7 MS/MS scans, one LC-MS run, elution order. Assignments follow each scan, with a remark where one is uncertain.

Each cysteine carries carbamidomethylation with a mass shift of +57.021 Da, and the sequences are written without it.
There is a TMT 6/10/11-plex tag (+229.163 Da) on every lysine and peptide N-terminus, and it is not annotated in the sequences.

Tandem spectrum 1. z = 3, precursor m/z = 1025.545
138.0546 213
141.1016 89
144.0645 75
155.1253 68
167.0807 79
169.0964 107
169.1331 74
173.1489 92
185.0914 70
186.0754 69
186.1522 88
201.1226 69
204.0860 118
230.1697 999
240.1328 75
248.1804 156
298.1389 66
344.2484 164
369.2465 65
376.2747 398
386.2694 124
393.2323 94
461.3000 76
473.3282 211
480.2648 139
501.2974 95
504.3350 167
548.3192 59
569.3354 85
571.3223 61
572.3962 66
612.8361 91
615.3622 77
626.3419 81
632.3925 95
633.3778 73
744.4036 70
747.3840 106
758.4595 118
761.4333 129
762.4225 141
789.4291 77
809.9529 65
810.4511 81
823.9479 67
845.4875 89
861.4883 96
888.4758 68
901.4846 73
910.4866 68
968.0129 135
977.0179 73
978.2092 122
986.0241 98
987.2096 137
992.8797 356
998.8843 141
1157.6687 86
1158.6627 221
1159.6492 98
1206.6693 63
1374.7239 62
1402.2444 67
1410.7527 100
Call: RNSVERPAEPVAGAAT[Phospho]PSLVEQ[Deamidated]QK picked at isotope +1, 40% or RNSVERPAEPVAGAAT[Phospho]PSLVEQQK picked at isotope +2, 35% or RN[Deamidated]SVERPAEPVAGAAT[Phospho]PSLVEQQK picked at isotope +1, 5%
The 1 Da shift has two readings: isotope or deamidation.
Peak assignments for the first candidate: 230.1697: cleaved tag; 298.1389: PAE internal; 376.2747: y1; 386.2694: b1; 504.3350: y2; 569.3354: b3-H2O; 571.3223: y8-NH3++; 626.3419: b9-NH3++; 633.3778: y3; 744.4036: y4-H2O; 762.4225: y4; 823.9479: b14-NH3++; 861.4883: y5; 1158.6627: y8

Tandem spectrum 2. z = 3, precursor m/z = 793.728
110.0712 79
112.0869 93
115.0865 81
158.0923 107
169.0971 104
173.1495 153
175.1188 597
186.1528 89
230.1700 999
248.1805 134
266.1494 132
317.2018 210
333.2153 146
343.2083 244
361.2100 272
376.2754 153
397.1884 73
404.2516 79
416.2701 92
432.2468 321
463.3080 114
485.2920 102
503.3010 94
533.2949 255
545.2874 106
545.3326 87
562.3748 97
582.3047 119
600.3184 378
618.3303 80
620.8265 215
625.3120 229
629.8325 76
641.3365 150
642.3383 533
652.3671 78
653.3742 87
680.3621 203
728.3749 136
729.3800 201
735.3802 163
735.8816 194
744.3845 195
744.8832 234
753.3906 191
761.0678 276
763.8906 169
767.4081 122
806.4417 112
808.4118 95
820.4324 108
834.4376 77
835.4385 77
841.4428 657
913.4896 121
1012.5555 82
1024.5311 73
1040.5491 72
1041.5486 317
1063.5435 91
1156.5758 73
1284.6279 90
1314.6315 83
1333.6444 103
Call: SVS[Phospho]N[Deamidated]GALRQDQASLPPAMAR, 90%
Monoisotopic mass: 2378.1616 Da
Explained intensity: 53%
Peak assignments: 112.0869: imm. R-NH3; 158.0923: y1-NH3; 169.0971: PA internal; 175.1188: y1; 230.1700: cleaved tag; 266.1494: PPA internal; 317.2018: b1; 397.1884: PPAM internal; 416.2701: b2; 485.2920: b3-H3PO4; 545.2874: y5; 600.3184: b4-H3PO4; 620.8265: b10-H3PO4++; 625.3120: y6-NH3; 642.3383: y6; 728.3749: b6-H3PO4; 761.0678: prec-H3PO4+++; 763.8906: b13-H3PO4++; 820.4324: b14-H3PO4++; 841.4428: y16++; 913.4896: y9; 1024.5311: y10-NH3; 1041.5486: y10; 1156.5758: y11; 1284.6279: y12

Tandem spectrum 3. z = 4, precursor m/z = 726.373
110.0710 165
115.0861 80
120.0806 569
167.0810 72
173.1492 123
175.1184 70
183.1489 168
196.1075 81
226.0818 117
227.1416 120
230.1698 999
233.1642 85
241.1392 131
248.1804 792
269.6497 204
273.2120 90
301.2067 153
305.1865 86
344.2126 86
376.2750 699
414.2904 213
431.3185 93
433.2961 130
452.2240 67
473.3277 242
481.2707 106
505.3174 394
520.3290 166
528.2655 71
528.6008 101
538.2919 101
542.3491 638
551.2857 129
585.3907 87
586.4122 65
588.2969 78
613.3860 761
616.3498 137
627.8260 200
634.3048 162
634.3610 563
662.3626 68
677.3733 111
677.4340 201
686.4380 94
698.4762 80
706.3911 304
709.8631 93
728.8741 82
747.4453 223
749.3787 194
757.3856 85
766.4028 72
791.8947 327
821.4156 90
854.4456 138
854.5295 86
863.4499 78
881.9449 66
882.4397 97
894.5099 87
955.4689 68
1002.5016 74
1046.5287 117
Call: ALQALQNEPIPERS[Phospho]PQN[Deamidated]GESGK, 90%
Monoisotopic mass: 2901.4639 Da
Explained intensity: 40%
Peak assignments: 230.1698: cleaved tag; 273.2120: a1; 301.2067: b1; 376.2750: y1; 414.2904: b2; 433.2961: y2; 520.3290: y3; 542.3491: b3; 585.3907: a4; 613.3860: b4; 706.3911: y5; 749.3787: y12-H3PO4++; 821.4156: y6; 854.4456: y14-H3PO4++; 854.5295: b6; 1046.5287: y8

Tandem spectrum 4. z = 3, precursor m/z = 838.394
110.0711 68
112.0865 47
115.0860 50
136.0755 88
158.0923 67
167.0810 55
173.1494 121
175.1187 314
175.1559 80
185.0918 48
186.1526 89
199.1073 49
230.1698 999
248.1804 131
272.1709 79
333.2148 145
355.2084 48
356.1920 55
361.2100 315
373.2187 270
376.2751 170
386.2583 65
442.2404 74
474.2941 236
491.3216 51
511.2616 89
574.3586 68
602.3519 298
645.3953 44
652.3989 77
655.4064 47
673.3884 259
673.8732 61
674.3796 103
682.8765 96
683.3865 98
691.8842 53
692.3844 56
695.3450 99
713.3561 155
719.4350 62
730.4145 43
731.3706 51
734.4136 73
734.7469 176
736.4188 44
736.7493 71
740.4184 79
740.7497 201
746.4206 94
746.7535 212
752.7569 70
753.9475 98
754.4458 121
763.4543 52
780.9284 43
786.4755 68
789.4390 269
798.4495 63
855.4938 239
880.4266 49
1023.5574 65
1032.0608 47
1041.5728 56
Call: MLQAIS[Phospho]PKQS[Phospho]PSSS[Phospho]PTR, 80%
Peak assignments: 112.0865: imm. R-NH3; 158.0923: y1-NH3; 175.1187: y1; 230.1698: cleaved tag; 333.2148: a1; 355.2084: y3-H2O; 356.1920: y3-NH3; 361.2100: b1; 373.2187: y3; 442.2404: y4-H3PO4; 474.2941: b2; 574.3586: a3; 602.3519: b3; 645.3953: a4; 655.4064: b8-H3PO4++; 673.3884: b4; 713.3561: y7-H3PO4; 719.4350: b9-H3PO4++; 786.4755: b5; 855.4938: b6-H3PO4

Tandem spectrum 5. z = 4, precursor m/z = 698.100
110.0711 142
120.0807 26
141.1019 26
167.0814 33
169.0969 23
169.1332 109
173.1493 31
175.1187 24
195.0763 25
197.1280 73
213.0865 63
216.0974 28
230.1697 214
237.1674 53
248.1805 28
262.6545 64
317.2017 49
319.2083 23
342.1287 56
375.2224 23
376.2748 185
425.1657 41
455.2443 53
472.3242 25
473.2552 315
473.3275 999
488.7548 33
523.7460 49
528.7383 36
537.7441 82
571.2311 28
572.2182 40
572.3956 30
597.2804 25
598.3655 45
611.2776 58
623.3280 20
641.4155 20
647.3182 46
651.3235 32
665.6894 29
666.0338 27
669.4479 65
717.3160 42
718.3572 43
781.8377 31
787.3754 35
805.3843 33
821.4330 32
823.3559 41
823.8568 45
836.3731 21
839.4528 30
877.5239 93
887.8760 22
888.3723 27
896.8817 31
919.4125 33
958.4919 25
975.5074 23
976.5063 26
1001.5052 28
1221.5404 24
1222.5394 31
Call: SSS[Phospho]PPATHFPDETEITNPVPK, 80% or SS[Phospho]SPPATHFPDETEITNPVPK, 15%
Localization is not certain.
Peak assignments for the first candidate: 110.0711: imm. H; 120.0807: imm. F; 141.1019: PA-CO internal; 169.0969: PA internal; 169.1332: PV-CO internal; 197.1280: PV internal; 213.0865: PD internal; 216.0974: TN internal; 230.1697: cleaved tag; 237.1674: y2++; 317.2017: b1; 342.1287: PDE internal; 376.2748: y1; 473.2552: b3-H3PO4; 473.3275: y2; 488.7548: b8-H3PO4++; 528.7383: b8-H2O++; 537.7441: b8++; 571.2311: b3; 572.2182: PDETE internal; 572.3956: y3; 611.2776: b9++; 651.3235: PPATHF internal; 669.4479: y4; 717.3160: b11++; 781.8377: b12++; 823.3559: b13-H2O++; 823.8568: b13-H2O++ isotope; 836.3731: b6; 887.8760: b14-H2O++; 888.3723: b14-H2O++ isotope; 896.8817: b14++; 919.4125: b7-H2O; 976.5063: b8-H3PO4; 1221.5404: b9; 1222.5394: b9 isotope

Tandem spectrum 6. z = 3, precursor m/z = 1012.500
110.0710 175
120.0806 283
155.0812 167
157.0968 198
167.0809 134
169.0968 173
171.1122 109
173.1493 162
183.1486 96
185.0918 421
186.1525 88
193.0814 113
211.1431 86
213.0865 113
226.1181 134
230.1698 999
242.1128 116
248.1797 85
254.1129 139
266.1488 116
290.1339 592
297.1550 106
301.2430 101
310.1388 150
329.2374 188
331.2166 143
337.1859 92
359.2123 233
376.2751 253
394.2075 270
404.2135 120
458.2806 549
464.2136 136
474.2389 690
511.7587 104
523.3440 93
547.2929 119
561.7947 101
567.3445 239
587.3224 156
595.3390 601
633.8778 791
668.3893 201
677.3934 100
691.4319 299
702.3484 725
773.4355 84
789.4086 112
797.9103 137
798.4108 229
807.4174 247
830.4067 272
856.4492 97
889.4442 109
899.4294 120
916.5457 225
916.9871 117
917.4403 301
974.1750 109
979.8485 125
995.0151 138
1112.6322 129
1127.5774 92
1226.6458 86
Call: EDLDQSPLVSSSDS[Phospho]PPRPQPAFK, 60% or EDLDQSPLVSS[Phospho]SDSPPRPQPAFK, 15% or EDLDQSPLVSSS[Phospho]DSPPRPQPAFK, 10% or EDLDQSPLVS[Phospho]SSDSPPRPQPAFK, 10%
Localization is not certain.
Peak assignments for the first candidate: 120.0806: imm. F; 230.1698: cleaved tag; 297.1550: QPA internal; 331.2166: a1; 359.2123: b1; 376.2751: y1; 394.2075: PQPA internal; 474.2389: b2; 523.3440: y2; 587.3224: b3; 633.8778: y9++; 668.3893: y10-H3PO4++; 691.4319: y4; 702.3484: b4; 830.4067: b5; 856.4492: y14-H3PO4++; 889.4442: a6; 899.4294: b6-H2O; 916.5457: y6; 917.4403: b6; 979.8485: prec-H3PO4+++; 1127.5774: b8; 1226.6458: b9

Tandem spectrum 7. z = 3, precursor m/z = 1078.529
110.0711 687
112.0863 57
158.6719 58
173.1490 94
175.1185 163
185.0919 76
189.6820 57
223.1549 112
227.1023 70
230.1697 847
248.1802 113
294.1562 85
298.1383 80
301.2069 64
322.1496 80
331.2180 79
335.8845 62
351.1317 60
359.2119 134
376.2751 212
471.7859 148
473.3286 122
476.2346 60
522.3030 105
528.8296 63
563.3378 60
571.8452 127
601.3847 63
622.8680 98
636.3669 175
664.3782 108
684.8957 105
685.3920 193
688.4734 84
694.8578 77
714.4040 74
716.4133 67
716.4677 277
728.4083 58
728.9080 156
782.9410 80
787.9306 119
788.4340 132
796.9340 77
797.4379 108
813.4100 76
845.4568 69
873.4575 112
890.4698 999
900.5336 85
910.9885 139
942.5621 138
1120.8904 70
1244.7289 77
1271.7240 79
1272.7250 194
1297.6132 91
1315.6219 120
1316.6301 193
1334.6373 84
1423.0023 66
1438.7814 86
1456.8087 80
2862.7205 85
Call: EKPELSEPSHLN[Deamidated]GPS[Phospho]SDPEAAFLSR, 90%
Monoisotopic mass: 3232.5695 Da
Explained intensity: 66%
Peak assignments: 110.0711: imm. H; 112.0863: imm. R-NH3; 175.1185: y1; 185.0919: PS internal; 227.1023: PE internal; 230.1697: cleaved tag; 298.1383: PEA internal; 322.1496: PSH internal; 331.2180: a1; 359.2119: b1; 471.7859: b4++; 522.3030: y4; 563.3378: b6-NH3++; 571.8452: b6++; 636.3669: b7++; 664.3782: y6; 684.8957: b8++; 688.4734: a2; 716.4677: b2; 728.4083: b9++; 787.9306: b10-H2O++; 788.4340: b10-NH3++; 796.9340: b10++; 797.4379: b10++ isotope; 873.4575: y8-NH3; 890.4698: y8; 910.9885: b12++; 942.5621: b4; 1271.7240: b7; 1315.6219: y13-H3PO4; 1316.6301: y13-H3PO4 isotope; 1438.7814: b9-NH3

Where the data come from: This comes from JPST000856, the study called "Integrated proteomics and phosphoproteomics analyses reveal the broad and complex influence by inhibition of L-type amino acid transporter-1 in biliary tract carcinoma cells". Origin (species): Homo sapiens. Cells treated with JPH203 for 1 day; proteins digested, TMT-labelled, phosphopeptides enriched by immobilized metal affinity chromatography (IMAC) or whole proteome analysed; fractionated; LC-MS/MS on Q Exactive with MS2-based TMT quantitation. The sample: strain: HuCCT1; material: biliary tract cancer cells; extract: IMAC phosphopeptide enrichment. Proteolysis was carried out with trypsin. Acquisition instrument: Q Exactive.